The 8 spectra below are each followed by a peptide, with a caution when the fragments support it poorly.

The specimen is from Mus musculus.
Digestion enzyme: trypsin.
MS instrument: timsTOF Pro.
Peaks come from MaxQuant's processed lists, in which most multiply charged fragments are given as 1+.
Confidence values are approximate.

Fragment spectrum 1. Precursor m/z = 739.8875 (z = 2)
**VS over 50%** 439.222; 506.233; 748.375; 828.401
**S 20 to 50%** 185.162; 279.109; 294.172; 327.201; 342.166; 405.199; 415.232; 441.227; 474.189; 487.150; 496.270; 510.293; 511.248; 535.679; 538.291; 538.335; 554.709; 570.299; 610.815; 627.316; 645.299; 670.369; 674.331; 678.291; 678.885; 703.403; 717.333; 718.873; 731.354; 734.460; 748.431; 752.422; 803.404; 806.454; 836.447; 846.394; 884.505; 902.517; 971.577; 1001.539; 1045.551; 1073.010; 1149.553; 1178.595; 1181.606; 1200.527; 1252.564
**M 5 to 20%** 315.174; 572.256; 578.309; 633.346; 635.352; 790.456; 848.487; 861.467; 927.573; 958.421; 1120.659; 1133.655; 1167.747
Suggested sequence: PQNVVLPGPAPWGF
Match confidence: high
Formula: C72H103N17O17
Bonds covered: 7 of 13
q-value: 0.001
Source protein: PDZ and LIM domain protein 3 (Pdlim3, O70209)
Stretches of unproven order: P1-V4, P11-F14
Labelled peaks:
  828.40 y8
  439.22 b4
  506.23 y4
  731.35 y7
  538.29 b5
  902.52 b9
  748.43 b7
  884.51 b9-H2O
  674.33 y6

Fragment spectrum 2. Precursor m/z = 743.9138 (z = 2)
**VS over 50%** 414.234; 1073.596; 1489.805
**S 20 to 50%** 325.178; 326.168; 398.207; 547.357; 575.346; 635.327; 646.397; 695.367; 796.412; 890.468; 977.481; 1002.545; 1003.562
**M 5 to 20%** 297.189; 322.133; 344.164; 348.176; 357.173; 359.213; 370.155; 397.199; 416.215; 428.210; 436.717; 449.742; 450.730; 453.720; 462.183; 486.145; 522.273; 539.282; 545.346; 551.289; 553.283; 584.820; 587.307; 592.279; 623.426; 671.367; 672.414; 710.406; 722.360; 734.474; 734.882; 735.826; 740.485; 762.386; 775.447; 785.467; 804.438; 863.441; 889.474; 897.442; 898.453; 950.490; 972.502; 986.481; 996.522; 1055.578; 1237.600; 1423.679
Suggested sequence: KLAYVAAGDLAPINA
Match confidence: fairly high
Formula: C68H111N17O20
Bonds covered: 6 of 14
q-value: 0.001
Source protein: Ubiquitin-like modifier-activating enzyme 1 (Uba1, Q02053)
Stretches of unproven order: K1-V5, G8-D9, P12-A15
Labelled peaks:
  1073.60 b11
  414.23 y4
  1002.55 b10
  547.36 a5
  575.35 b5
  695.37 y7-H2O
  646.40 b6
  1055.58 b11-H2O
  889.47 b9
  357.17 int. AGDL
  359.21 b7++

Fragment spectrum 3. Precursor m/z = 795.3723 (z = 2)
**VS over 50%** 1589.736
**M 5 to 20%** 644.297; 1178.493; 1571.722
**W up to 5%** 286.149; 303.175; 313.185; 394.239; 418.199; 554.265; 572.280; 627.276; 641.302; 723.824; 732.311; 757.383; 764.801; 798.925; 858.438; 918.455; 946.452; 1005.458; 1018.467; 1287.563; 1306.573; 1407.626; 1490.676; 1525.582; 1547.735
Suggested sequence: (+26)-VGTKC(cam)C(cam)TLPEDQR
Match confidence: fairly high
Bonds covered: 9 of 12
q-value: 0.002
Source protein: Albumin (Alb, P07724)
Stretches of unproven order: V1-G2, P9-E10, Q12-R13
Labelled peaks:
  1589.74 p
  644.30 y5
  1178.49 y9
  303.18 y2
  394.24 b4-H2O
  946.45 b8
  1306.57 y10
  732.31 b6
  1018.47 y8
  858.44 y7
  572.28 b5
  1407.63 y11
  757.38 y6
  554.27 b5-H2O
  627.28 y5-NH3
  286.15 y2-NH3
  418.20 y3
  1287.56 b11
  723.82 y12-H2O++

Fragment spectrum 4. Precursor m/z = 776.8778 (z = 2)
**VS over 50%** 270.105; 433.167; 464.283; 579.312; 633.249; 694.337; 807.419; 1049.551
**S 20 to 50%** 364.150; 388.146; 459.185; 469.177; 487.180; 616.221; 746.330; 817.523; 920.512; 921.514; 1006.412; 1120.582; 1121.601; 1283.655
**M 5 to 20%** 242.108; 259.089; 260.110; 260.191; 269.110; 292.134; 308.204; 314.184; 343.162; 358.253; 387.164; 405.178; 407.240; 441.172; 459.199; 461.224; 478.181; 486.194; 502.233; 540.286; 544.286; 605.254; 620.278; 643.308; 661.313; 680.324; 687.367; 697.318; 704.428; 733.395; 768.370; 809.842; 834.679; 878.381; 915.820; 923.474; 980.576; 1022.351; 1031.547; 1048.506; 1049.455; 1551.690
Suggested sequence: (+26)-ENYAELLDDGFLK
Match confidence: fairly high
Bonds covered: 9 of 12
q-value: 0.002
Source protein: Collagen alpha-1(VI) chain (Col6a1, Q04857)
Stretches of unproven order: E1-N2, G10-F11, L12-K13
Labelled peaks:
  807.42 y7
  579.31 y5
  1049.55 y9
  633.25 b5
  270.11 b2
  433.17 b3
  694.34 y6
  464.28 y4
  616.22 b5-NH3
  1283.66 y11
  1120.58 y10
  487.18 b4-NH3
  920.51 y8
  746.33 b6
  364.15 int. YAE
  1031.55 y9-H2O
  405.18 a3
  242.11 a2
  768.37 p-NH3++
  605.25 a5
  260.19 y2
  486.19 b4-H2O

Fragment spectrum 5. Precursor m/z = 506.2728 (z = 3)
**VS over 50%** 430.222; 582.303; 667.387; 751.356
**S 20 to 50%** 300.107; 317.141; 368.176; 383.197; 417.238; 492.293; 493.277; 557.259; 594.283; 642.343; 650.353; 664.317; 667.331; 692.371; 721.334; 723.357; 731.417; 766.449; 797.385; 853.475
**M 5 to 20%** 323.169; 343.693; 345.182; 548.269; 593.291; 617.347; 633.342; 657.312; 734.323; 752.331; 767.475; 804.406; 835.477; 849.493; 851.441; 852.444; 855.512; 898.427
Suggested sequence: RC(cam)LYASVLT(-h2o)AQPR
Match confidence: medium
Labelled peaks:
  430.22 b3
  667.39 y6
  751.36 b6
  723.36 a6
  664.32 b5
  300.11 b2-NH3
  853.48 y8
  650.35 y6-NH3
  383.20 y3-NH3
  317.14 b2
  766.45 y7
  835.48 y8-H2O
  593.29 b4
  734.32 b6-NH3

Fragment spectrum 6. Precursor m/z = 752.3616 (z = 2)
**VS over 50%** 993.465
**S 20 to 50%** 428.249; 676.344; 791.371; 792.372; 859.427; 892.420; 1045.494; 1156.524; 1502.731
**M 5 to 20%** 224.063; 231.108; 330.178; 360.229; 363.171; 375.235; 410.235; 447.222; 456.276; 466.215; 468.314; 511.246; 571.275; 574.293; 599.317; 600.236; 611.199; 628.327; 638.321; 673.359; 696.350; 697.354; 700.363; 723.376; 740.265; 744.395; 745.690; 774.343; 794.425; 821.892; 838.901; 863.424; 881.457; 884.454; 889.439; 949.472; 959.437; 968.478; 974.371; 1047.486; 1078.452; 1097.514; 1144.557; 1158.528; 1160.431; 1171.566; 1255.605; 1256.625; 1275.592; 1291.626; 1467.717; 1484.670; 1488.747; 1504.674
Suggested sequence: FTVYTTN(deam)ELQMR
Match confidence: high
Formula: C66H102N16O22S
Bonds covered: 6 of 11
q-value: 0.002
Source protein: Sperm acrosome membrane-associated protein 1 (Spaca1, Q9DA48)
Stretches of unproven order: F1-T2, E8-R12
Labelled peaks:
  993.47 y8
  892.42 y7
  1156.52 y9
  676.34 y5
  791.37 y6
  1255.61 y10
  330.18 b3-H2O
  774.34 y6-NH3

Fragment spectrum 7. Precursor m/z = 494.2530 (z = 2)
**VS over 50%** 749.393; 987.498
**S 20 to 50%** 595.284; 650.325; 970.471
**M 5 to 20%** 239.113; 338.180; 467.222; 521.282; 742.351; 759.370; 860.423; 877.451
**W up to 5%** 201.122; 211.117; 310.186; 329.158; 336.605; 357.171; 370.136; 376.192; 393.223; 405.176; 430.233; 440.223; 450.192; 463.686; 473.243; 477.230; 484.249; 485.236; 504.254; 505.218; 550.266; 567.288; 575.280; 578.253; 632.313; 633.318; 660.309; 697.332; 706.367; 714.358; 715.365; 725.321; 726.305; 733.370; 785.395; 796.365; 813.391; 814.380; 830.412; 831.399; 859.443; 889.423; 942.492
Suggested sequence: no confident match

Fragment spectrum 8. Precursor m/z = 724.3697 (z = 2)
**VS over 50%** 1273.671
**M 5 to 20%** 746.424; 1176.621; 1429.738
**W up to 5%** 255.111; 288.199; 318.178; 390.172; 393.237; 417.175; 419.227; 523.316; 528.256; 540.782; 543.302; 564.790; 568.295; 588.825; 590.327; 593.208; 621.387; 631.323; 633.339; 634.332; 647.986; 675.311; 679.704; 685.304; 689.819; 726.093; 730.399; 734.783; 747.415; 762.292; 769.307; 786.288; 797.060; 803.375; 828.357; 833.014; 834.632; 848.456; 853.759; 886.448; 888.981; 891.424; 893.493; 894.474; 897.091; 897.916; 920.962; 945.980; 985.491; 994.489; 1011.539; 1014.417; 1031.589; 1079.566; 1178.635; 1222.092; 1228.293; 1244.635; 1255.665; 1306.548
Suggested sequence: SSPPWFIVDRPF
Match confidence: high
Formula: C71H98N16O17
Bonds covered: 6 of 11
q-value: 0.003
Source protein: Glia-derived nexin (Serpine2, Q07235)
Stretches of unproven order: V8-F12
Labelled peaks:
  1273.67 y10
  746.42 y6
  1176.62 y9
  588.83 y9++
  1079.57 y8
  893.49 y7
  1255.67 y10-H2O
  633.34 y5